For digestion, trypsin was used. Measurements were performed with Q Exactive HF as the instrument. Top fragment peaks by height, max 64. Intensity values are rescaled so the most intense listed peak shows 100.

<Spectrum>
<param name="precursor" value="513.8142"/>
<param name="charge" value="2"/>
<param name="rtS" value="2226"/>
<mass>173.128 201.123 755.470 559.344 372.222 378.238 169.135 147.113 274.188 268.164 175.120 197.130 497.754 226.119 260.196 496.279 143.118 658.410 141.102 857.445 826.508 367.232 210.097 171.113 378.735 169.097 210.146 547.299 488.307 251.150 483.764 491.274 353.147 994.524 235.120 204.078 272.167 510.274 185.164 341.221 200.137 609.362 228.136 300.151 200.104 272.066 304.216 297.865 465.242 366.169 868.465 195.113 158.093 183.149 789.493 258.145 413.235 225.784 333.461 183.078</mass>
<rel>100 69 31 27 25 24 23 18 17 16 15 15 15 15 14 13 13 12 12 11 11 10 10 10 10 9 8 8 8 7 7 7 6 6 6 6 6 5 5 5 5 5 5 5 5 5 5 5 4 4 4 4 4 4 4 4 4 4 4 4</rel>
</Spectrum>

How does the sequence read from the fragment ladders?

The 2+ precursor ion, m/z 513.8142, has neutral mass 1025.614 Da.

y ions in order from the C-terminus, measured from water plus a proton (19.018):
y1 147.113: +128.095 = K
y2 260.196: +113.083 = L/I
y4 488.307: +228.111 = maybe D + L/I, or E + V, or M + P; order not shown
y5 559.344: +71.037 = A
y6 658.410: +99.066 = V
y7 755.470: +97.060 = P
y8 826.508: +71.038 = A
Mass difference, last y ion to MH+: 200.11 = maybe L/I + S, or T + V; order not shown

Sequence with mass gaps: [gap 200.11]APVA[gap 228.111]LK. Leu and Ile weigh the same, so both are written L.

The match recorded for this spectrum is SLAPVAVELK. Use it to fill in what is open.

The gap of 200.11 is SL, calculated 200.116.
The gap of 228.111 is VE, calculated 228.111.
Its calculated mass is 1025.612 Da, and the precursor gives 1025.614.

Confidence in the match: high, 99%
Explained peaks:
a2 173.13
b2 201.12
y7 755.47
y5 559.34
y7++ 378.24
internal PV-CO 169.14
y1 147.11
internal APV 268.16
internal PV 197.13
y2 260.20
internal PVAVE 496.28
internal VA-CO 143.12
y6 658.41
internal AP-CO 141.10
y8 826.51
internal PVAV 367.23
internal VA 171.11
internal AP 169.10
y4 488.31
internal PVAVEL 609.36